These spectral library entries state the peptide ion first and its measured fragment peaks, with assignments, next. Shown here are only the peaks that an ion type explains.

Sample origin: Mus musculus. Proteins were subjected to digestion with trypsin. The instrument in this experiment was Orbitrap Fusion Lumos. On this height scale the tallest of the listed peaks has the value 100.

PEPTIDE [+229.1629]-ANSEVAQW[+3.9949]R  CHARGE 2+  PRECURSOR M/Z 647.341
158.092 12 y1-NH3
175.119 63 y1
230.170 90 cleaved tag
273.212 25 a1
301.207 36 b1
348.167 47 y2-NH3
415.250 17 b2
502.282 16 b3
564.288 12 y4
603.329 18 a4
631.324 100 b4
638.336 25 p-H2O++
638.828 51 p-NH3++
663.357 29 y5
702.398 20 a5
730.393 87 b5
792.398 13 y6
801.430 77 b6
879.431 27 y7
901.493 12 a7
929.488 41 b7
993.473 49 y8
1119.558 15 b8
ID confidence: good, 90%